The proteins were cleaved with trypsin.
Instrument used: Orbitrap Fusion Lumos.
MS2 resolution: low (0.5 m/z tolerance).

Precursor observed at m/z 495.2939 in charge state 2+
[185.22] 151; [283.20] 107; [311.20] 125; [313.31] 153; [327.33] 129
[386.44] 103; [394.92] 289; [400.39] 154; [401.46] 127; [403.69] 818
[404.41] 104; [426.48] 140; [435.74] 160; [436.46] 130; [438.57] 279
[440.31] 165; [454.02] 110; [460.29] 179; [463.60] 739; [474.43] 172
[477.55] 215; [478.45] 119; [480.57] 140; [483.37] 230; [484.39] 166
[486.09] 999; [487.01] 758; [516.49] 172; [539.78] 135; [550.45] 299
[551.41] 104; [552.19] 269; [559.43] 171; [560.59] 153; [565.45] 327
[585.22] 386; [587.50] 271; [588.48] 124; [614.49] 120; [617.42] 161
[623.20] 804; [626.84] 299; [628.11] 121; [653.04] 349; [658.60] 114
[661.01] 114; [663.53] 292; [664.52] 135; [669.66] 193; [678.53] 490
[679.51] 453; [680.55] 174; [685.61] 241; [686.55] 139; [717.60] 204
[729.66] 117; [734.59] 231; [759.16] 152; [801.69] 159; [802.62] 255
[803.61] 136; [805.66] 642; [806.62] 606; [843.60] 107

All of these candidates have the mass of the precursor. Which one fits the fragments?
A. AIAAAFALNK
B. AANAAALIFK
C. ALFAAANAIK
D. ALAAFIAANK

The answer is D, ALAAFIAANK.

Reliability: 0.99
Explained peaks:
y5 516.49
y6 663.53
y7 734.59
y8 805.66
y8 2+ 403.69
b2 185.22
b4 327.33
b5 474.43
b6 587.50
b7 658.60
b8 729.66
b9 843.60
p-H2O 2+ 486.09
b6 isotope 588.48
y6 isotope 664.52